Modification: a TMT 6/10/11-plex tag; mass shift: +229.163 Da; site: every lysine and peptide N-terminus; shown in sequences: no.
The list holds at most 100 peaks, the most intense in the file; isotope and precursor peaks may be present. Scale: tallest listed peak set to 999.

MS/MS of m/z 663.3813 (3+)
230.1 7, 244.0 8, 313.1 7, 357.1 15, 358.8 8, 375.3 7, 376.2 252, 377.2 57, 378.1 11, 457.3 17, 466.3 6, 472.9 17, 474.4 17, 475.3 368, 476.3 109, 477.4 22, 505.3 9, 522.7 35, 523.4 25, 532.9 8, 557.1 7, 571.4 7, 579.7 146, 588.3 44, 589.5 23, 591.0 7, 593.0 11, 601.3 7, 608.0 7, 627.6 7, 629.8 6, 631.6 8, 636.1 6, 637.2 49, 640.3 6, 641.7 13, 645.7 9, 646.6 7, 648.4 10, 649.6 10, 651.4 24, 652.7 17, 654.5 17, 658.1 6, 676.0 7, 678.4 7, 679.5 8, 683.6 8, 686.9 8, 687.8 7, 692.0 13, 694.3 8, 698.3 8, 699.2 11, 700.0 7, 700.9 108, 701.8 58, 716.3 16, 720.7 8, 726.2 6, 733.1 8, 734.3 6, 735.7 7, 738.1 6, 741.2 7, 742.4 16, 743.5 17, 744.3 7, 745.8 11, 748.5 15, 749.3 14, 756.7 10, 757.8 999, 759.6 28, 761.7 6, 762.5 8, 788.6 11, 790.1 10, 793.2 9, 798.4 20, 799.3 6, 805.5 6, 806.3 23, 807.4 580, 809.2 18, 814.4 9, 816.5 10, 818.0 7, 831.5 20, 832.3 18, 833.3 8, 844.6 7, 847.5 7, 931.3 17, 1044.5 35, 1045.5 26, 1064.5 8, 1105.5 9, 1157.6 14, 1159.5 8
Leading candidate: ELTNEDLLDQLVK
How sure: 99%
Chemical formula: C82[13C]8H152N18[15N]2O29
Calculated mass: 1987.1243 Da
Cleavage: one end was not made by the enzyme
Fragment assignments: 376.2 -> y1 | 475.3 -> y2 | 588.3 -> y3 | 831.5 -> y5 | 651.4 -> y9 2+ | 1044.5 -> b7 | 522.7 -> b7 2+ | 579.7 -> b8 2+ | 700.9 -> b10 2+ | 757.8 -> b11 2+ | 807.4 -> b12 2+ | 377.2 -> y1 isotope | 476.3 -> y2 isotope | 1045.5 -> b7 isotope

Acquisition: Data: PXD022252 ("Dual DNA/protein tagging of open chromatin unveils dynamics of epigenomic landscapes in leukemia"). The sample originates from Homo sapiens. Proteolysis: trypsin. These are CID spectra acquired on LTQ Orbitrap. Fragments were measured at unit resolution, so match them within 0.5 m/z.